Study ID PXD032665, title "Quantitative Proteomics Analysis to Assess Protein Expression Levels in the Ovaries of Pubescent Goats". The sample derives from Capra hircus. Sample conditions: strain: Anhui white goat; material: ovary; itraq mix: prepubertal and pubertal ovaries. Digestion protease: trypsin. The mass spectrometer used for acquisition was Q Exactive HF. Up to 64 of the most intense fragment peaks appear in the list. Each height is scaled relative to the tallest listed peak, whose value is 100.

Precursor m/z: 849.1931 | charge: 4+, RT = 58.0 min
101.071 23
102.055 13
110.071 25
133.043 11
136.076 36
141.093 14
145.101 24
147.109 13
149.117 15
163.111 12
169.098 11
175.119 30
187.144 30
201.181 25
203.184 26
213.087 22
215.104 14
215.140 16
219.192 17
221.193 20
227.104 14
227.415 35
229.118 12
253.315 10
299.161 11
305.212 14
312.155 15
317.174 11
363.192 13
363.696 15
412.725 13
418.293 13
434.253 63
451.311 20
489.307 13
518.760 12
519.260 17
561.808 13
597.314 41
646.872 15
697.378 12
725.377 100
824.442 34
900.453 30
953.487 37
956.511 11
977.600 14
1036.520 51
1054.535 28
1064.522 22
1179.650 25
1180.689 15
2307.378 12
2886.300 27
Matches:
* (+304.21)-EYQVETIVDTLC(+57.02)TNMLSDK(+304.21)EQLR, confident, 99%
Modified residues: an iTRAQ 8-plex tag on the N-terminus, carbamidomethylation on C12 and an iTRAQ 8-plex tag on K19
Molecular formula: C131[13C]14H241N37[15N]2O49S2
Calculated monoisotopic mass: 3392.7417 Da
Intensity explained: 55%
Backbone bonds with an ion: 12 of 22
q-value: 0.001
Observed mass: 3392.743 Da
Residues the ladder does not order: I7-V8, D9-T10, L11-M15, S17-D18, K19-L22
Fragment assignments:
101.071: immonium Q
102.055: immonium E
133.043: immonium C(cam)
136.076: immonium Y
175.119: y1+
187.144: int(TI-CO)
215.140: int(TI)
229.118: int(VE)
305.212: tag ion
434.253: b1+
489.307: y5++
597.314: b2+
646.872: y8++
697.378: a3+
725.377: b3+
824.442: b4+
953.487: b5+
956.511: y13++
977.600: y5+
1036.520: b6-H2O+
1054.535: b6+
1064.522: y15++
1179.650: y7+